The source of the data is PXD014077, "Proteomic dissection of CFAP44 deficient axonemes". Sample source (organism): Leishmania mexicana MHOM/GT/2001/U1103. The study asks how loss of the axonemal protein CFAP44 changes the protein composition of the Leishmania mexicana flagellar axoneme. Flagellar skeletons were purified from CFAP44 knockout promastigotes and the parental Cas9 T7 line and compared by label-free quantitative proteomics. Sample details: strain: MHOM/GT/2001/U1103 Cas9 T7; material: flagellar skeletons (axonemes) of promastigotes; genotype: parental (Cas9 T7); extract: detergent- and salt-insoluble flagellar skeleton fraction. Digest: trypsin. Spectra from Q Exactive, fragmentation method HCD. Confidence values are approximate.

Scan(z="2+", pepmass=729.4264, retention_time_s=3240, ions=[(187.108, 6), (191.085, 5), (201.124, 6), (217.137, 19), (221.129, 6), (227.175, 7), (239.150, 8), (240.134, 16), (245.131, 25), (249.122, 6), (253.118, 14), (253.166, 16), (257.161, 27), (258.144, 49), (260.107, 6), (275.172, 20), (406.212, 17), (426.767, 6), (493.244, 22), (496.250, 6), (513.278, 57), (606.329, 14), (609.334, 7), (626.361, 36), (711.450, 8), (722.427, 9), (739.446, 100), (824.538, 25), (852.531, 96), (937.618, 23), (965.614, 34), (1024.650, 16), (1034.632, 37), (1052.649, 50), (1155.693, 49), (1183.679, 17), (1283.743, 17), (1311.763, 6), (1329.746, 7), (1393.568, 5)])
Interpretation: LRQDLLILSMQK
Estimated confidence: almost certain, 99%
Not ruled out: none
Modified residues: none; Calculated mass: 1456.8436 Da; Mass error: -3.6 ppm; Matched intensity: 84%; Bond coverage: 7 of 11; Taxon: Leishmania mexicana; Observed mass: 1456.838 Da; Stretches of unproven order: L1-D4, Q11-K12
Annotation:
ion	m/z
internal-LS	201.12
internal-LL	227.18
b2-NH3	253.17
y2-H2O	257.16
y2-NH3	258.14
internal-MQ	260.11
y2	275.17
y3	406.21
b7 2+	426.77
y4	493.24
b4-NH3	496.25
b4	513.28
y5	606.33
b5-NH3	609.33
b5	626.36
a6	711.45
b6-NH3	722.43
b6	739.45
a7	824.54
b7	852.53
a8	937.62
b8	965.61
a9	1024.65
b9-H2O	1034.63
b9	1052.65
a10	1155.69
b10	1183.68